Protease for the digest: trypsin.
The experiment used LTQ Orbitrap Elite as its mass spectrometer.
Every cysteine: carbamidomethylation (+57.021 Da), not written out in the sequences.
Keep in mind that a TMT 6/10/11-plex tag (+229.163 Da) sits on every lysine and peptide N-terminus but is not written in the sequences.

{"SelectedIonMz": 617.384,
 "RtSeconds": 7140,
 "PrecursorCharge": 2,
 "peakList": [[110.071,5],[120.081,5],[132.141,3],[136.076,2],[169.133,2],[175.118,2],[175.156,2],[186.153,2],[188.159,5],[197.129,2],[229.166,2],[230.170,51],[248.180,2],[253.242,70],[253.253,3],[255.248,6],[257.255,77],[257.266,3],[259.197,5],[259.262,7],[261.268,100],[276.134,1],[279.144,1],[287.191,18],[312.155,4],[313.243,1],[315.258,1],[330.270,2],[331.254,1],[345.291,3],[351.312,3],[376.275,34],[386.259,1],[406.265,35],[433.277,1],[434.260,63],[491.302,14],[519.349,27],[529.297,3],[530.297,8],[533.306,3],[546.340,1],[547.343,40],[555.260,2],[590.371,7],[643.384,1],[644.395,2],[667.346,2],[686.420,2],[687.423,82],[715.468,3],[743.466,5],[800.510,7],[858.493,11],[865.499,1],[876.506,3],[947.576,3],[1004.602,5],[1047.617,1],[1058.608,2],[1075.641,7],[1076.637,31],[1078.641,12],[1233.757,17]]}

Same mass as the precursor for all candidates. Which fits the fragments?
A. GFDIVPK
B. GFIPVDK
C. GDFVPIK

B.

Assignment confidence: 0.99
Peak annotations:
m/z 120.081: F immonium
m/z 169.133: internal PV-CO
m/z 197.129: internal PV
m/z 230.170: intact tag
m/z 259.197: a1
m/z 287.191: b1
m/z 312.155: internal PVD
m/z 376.275: y1
m/z 406.265: a2
m/z 434.260: b2
m/z 491.302: y2
m/z 519.349: a3
m/z 547.343: b3
m/z 590.371: y3
m/z 644.395: b4
m/z 687.423: y4
m/z 715.468: a5
m/z 743.466: b5
m/z 800.510: y5
m/z 858.493: b6
m/z 947.576: y6
m/z 1233.757: parent